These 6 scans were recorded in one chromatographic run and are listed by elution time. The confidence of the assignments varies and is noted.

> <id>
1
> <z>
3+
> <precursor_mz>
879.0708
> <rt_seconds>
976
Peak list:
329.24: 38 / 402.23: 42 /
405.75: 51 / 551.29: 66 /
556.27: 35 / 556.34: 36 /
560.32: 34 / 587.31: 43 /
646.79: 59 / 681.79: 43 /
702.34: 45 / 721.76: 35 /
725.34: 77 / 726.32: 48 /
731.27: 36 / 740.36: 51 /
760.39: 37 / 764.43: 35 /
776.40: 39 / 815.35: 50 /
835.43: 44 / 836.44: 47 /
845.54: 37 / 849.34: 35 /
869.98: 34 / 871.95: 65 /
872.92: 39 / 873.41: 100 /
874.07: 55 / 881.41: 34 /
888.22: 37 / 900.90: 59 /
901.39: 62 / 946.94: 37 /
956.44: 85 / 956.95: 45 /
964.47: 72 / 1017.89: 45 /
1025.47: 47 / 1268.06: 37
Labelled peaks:
  725.34 b7
  835.43 y7
  836.44 b16^2
  845.54 y23^3
  873.41 p-18^3
  901.39 b17^2
  956.44 y17^2
  964.47 y8
  1268.06 y23^2
Best match: TASEQAHPQEPAESAHEPRLSAEY
Reliability: 60%
Observed mass: 2634.191 Da

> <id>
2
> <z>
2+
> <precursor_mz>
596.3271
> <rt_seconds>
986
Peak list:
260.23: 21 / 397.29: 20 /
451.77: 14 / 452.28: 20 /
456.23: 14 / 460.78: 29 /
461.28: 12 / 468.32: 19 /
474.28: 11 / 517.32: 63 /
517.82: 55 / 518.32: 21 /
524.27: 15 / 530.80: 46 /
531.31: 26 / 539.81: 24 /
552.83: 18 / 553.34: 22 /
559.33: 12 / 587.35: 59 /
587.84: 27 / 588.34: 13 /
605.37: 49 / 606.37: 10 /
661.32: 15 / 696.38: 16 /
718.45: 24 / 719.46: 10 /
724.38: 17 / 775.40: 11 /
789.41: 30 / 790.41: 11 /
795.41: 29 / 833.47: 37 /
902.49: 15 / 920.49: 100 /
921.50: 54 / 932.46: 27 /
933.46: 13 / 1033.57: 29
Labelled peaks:
  260.23 y2
  397.29 y3
  456.23 b5-18
  460.78 y8^2
  468.32 y4
  474.28 b5
  517.32 y9^2
  530.80 b10^2
  552.83 y10^2
  559.33 a6
  605.37 y5
  606.37 y5 isotope
  696.38 a7
  718.45 y6
  719.46 y6 isotope
  724.38 b7
  795.41 b8
  833.47 y7
  902.49 y8-18
  920.49 y8
  921.50 y8 isotope
  932.46 b9
  933.46 b9 isotope
  1033.57 y9
Best match: SALSDLHAHKL
Reliability: 99%
Monoisotopic mass: 1190.6408 Da
Mass error: -0.9 ppm
Species: Homo sapiens
Observed mass: 1190.640 Da

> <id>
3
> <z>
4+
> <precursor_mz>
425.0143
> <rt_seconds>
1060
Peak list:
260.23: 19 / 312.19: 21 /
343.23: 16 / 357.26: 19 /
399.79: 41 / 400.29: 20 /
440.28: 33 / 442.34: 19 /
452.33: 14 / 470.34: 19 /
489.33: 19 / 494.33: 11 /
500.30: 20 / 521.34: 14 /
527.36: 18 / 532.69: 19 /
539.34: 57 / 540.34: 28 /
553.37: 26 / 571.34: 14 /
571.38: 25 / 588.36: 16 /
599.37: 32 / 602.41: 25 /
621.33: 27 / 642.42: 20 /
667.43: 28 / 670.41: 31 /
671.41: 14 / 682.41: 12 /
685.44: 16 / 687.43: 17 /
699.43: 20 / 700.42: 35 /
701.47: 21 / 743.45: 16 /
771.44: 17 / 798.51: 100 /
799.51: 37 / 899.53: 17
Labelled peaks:
  260.23 y2
  357.26 b3
  399.79 y7^2
  452.33 b4-18
  470.34 b4
  539.34 b10-18^2
  553.37 b5-18
  571.38 b5
  602.41 y5
  682.41 b6-18
  700.42 b6
  701.47 y6
  771.44 b7
  798.51 y7 or y14^2
  899.53 b8
Best match: TVRLTEAKPVDKVKL
Reliability: 99%
Monoisotopic mass: 1696.0247 Da
Mass error: +2.0 ppm
Species: Homo sapiens
Observed mass: 1696.028 Da

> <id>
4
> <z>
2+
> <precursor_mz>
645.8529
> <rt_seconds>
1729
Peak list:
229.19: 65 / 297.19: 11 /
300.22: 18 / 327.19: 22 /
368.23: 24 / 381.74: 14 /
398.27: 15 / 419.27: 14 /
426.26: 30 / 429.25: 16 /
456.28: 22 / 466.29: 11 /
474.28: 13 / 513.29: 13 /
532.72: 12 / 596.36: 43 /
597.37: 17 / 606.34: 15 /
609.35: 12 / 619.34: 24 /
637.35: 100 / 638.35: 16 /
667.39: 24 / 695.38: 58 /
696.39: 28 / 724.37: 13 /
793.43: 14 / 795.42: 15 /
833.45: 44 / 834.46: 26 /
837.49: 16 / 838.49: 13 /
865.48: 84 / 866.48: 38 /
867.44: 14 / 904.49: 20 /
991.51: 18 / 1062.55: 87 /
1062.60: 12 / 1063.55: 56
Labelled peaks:
  229.19 y2
  300.22 y3
  327.19 b4
  398.27 a5
  426.26 b5
  596.36 y7
  597.37 y7 isotope
  606.34 b7-18
  637.35 p-18^2
  667.39 y8
  695.38 b8
  696.39 b8 isotope
  865.48 y10
  866.48 y10 isotope
  991.51 b12
  1062.55 b13
Best match: SAAPVPTAPAAGAPL
Reliability: 90%
Monoisotopic mass: 1289.6980 Da
Mass error: -5.2 ppm
Species: Homo sapiens
Observed mass: 1289.691 Da

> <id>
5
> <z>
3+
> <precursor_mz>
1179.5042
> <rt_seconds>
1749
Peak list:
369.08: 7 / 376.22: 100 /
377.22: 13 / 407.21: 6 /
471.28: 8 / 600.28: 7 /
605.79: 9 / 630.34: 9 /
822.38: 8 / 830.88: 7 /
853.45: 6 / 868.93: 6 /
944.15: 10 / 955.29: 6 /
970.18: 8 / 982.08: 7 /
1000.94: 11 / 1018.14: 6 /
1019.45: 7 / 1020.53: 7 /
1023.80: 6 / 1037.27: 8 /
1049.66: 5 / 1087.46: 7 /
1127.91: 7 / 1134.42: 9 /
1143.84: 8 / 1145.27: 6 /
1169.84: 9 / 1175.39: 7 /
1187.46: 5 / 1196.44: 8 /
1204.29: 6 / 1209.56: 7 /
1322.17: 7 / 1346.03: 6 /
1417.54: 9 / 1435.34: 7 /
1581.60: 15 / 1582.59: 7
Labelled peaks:
  376.22 y3
  377.22 y3 isotope
  1019.45 b8
  1134.42 b9
  1196.44 b21^2
  1417.54 y27^2
  1581.60 b30^2
Best match: SIMDKEEWDPEEGEGGYHGDEGAAGTITQAPPY
Reliability: 60%
Observed mass: 3535.491 Da

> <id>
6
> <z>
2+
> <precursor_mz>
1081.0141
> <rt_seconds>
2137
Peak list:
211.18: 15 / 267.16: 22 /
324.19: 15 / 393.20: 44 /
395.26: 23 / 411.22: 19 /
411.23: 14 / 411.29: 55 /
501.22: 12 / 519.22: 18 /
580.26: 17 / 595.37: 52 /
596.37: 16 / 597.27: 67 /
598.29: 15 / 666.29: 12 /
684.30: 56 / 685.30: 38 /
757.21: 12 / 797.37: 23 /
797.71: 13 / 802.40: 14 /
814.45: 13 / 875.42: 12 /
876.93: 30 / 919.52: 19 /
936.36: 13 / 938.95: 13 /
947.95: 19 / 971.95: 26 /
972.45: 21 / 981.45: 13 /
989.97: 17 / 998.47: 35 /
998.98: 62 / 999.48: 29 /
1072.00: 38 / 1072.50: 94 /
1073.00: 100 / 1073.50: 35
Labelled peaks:
  267.16 y2
  324.19 y3
  393.20 b4-18 or y4-18
  411.22 y4 or b4
  580.26 y6-17
  595.37 b6
  596.37 b6 isotope
  597.27 y6
  598.29 y6 isotope
  666.29 y7-18
  684.30 y7
  797.37 y8
  919.52 b9
  1072.50 p-18^2
  1073.00 p-17^2
Best match: TVPLPSPVQDSENLSGESGTF
Reliability: 90%
Monoisotopic mass: 2160.0223 Da
Mass error: -4.0 ppm
Species: Homo sapiens
Observed mass: 2160.014 Da

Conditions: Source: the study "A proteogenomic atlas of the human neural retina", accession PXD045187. The sample analysed here came from Homo sapiens. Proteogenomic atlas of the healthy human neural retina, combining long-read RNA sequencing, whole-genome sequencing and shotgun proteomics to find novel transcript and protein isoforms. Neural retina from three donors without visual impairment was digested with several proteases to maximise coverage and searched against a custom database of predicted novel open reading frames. Conditions of this sample: material: neural retina; clinical group: healthy (no visual impairment). Protease: chymotrypsin. Recorded on timsTOF Pro 2. MS2 resolution: low (0.5 m/z tolerance).